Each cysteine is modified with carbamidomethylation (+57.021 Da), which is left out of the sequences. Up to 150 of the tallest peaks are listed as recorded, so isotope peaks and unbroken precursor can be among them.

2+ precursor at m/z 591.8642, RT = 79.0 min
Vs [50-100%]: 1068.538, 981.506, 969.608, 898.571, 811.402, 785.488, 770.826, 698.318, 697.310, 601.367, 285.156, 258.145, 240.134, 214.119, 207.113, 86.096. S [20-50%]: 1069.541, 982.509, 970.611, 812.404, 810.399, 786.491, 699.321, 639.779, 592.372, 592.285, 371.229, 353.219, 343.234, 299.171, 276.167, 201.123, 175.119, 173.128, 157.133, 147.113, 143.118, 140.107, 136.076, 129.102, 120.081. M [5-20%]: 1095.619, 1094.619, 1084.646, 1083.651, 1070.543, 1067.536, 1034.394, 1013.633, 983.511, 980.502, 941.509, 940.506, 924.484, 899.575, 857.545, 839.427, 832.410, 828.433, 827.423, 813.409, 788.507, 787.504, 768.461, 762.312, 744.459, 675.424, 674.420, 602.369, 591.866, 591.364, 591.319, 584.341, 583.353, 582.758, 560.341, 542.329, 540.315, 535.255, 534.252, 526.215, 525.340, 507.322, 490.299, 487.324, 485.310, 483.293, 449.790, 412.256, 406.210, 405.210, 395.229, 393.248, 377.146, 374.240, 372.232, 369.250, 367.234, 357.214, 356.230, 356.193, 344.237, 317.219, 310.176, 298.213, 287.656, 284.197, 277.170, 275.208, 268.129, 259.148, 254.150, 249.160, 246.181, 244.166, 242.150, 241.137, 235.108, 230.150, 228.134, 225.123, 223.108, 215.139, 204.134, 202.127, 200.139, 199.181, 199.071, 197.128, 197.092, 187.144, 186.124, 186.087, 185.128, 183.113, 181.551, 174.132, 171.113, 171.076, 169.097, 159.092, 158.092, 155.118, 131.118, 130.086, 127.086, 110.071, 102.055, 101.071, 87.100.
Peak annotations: 147.113 y1 +K, 246.181 y2 +V, 374.240 y3 +Q, 487.324 y4 +L, 601.367 y5 +N, 785.488 y6 +K(+56.03), 393.248 y6++, 898.571 y7 +L, 449.790 y7++, 969.608 y8 +A, 485.310 y8++, 1083.651 y9 +N, 542.329 y9++, 214.119 b2 +VN, 285.156 b3 +A, 129.102 y1-H2O, 130.086 y1-NH3, 356.230 y3-H2O, 357.214 y3-NH3, 584.341 y5-NH3, 768.461 y6-NH3, 197.092 b2-NH3, 268.129 b3-NH3, 186.124 a2, 583.353 prec-NH3++, 591.866 prec++, 299.171 internal-NAL, 356.193 internal-NLQ, 369.250 internal-ALK(+56.03), 412.256 internal-LK(+56.03)N, 483.293 internal-NALK(+56.03), 525.340 internal-LK(+56.03)NL, 540.315 internal-K(+56.03)NLQ, 86.096 imm L/I, 101.071 imm Q, 87.100 imm L/I 13C, 592.372 prec++ 13C, 602.369 y5 13C, 786.491 y6 13C, 899.575 y7 13C, 970.611 y8 13C, 1084.646 y9 13C
Candidate: VNALK(+56.03)NLQVK
Estimated probability: 90%
Modifications: propionylation on K5
Elemental formula: C53H95N15O15
Bonds covered: 9 of 9
Order not shown by the fragments: none

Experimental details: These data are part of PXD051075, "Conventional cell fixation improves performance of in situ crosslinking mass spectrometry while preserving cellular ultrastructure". Organisms in this study: Escherichia coli and Homo sapiens. Protease: trypsin. Recorded with HCD fragmentation (instrument: Orbitrap Eclipse).